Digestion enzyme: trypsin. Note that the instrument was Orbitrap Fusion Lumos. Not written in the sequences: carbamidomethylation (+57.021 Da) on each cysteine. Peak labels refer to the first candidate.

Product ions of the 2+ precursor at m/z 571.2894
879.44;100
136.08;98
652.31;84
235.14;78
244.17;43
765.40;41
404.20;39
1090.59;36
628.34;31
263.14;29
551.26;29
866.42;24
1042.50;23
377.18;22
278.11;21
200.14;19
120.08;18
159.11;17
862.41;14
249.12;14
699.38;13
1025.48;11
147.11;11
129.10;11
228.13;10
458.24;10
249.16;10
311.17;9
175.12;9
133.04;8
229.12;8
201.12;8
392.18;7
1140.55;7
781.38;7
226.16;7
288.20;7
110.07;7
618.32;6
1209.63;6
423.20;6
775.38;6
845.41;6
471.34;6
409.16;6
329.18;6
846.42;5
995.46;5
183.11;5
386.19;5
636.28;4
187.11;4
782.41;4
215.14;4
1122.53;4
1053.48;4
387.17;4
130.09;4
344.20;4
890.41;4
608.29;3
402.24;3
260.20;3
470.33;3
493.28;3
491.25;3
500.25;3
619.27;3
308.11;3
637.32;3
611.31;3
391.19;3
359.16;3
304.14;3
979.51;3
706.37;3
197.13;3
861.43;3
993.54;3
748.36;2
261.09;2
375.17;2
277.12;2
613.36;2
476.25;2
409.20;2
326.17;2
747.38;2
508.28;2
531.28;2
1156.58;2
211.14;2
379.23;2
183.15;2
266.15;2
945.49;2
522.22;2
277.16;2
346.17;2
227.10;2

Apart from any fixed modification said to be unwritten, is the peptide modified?
No, there is none to report.

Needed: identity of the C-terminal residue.
Lysine, symbol K.

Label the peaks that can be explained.
147.11 is y1 +K | 244.17 is y2 +P | 404.20 is y3 +C | 551.26 is y4 +F | 652.31 is y5 +T | 765.40 is y6 +I | 879.44 is y7 +N | 1042.50 is y8 +Y | 263.14 is b2 +VY | 377.18 is b3 +N | 995.46 is b8 | 129.10 is y1-H2O | 130.09 is y1-NH3 | 226.16 is y2-H2O | 386.19 is y3-H2O | 387.17 is y3-NH3 | 747.38 is y6-H2O | 861.43 is y7-H2O | 862.41 is y7-NH3 | 1025.48 is y8-NH3 | 235.14 is a2 | 197.13 is int(IT-H2O) | 200.14 is int(NI-CO) | 215.14 is int(IT) | 228.13 is int(NI) | 249.12 is int(TF) | 278.11 is int(YN) | 308.11 is int(FC) | 311.17 is int(NIT-H2O) | 329.18 is int(NIT) | 391.19 is int(YNI) | 409.16 is int(TFC) | 476.25 is int(NITF) | 120.08 is imm. F | 133.04 is imm. C(cam) | 136.08 is imm. Y

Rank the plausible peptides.
VYNITFCPK, 99%
Likely also present: VEYVPNYM(+15.99)APEVQR/3 at m/z 570.94, with 175.12 is y1 | 229.12 is b2 | 392.18 is b3 | 402.24 is y3 | 491.25 is b4 | 628.34 is y5 | 699.38 is y6